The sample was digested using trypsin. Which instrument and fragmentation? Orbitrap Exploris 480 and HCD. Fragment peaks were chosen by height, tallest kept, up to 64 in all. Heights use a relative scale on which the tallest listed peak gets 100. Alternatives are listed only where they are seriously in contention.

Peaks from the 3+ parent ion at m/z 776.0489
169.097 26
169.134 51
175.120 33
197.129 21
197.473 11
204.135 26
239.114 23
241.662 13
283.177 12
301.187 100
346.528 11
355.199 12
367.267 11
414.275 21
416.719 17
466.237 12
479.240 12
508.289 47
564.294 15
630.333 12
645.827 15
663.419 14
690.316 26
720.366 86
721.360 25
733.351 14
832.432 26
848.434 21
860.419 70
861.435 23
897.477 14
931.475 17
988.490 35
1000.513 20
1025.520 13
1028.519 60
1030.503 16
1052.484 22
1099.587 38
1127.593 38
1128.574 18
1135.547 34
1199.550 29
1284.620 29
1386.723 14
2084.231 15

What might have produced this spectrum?
- ASYRPDGLPAVFGM[Oxidation]QPDGLYR [confident, 99%]

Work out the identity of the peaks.
720.366 (y6), 860.419 (b8), 1028.519 (b10), 508.289 (y4), 1127.593 (b11), 1099.587 (a11), 988.490 (y9-CH4SO), 1135.547 (y10-CH4SO), 175.120 (y1), 1199.550 (y10), 690.316 (b6), 832.432 (a8), 1052.484 (y9), 848.434 (y7), 564.294 (b11++), 479.240 (b9++)